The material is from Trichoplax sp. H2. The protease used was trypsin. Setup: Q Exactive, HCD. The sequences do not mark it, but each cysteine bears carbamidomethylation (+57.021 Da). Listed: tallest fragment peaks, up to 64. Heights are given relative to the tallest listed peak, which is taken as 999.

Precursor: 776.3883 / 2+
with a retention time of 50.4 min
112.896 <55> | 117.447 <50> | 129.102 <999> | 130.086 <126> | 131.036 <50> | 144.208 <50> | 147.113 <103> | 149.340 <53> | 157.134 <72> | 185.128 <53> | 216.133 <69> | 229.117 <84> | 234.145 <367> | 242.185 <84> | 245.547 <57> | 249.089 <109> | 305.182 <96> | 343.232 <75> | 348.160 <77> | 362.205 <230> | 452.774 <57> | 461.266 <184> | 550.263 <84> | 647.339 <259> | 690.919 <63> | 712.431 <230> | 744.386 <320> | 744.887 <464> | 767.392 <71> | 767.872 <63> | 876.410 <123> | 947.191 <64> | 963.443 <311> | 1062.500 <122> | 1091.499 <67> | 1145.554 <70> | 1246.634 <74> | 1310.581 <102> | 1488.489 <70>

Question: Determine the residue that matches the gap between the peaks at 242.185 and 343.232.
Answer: The residue mass of threonine (T) is 101.048, which matches the gap of 101.047.

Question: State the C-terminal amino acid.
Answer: Residue: lysine (K).

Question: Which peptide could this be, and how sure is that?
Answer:
#1 KITM[Oxidation]VSGGDGEVGASK [99%]

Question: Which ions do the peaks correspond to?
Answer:
y1: 147.113
y2: 234.145
y3: 305.182
y4: 362.205
y5: 461.266
y7: 647.339
y10: 876.410
y11: 963.443
y12: 1062.500
y14: 1310.581
b2: 242.185
b3: 343.232
b11: 1091.499
y1-H2O: 129.102
y1-NH3: 130.086
y2-H2O: 216.133
precursor-CH4SO 2+: 744.386
precursor-H2O 2+: 767.392
precursor-NH3 2+: 767.872
int EV: 229.117
int TM[Oxidation]: 249.089
int TM[Oxidation]V: 348.160
precursor-CH4SO 2+ iso1: 744.887

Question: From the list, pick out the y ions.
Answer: y1, y2, y3, y4, y5, y7, y10, y11, y12 and y14.

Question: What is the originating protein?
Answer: Band 7 domain-containing protein (TRIADDRAFT_21614, B3RP39, Trichoplax adhaerens), residues 379 to 394.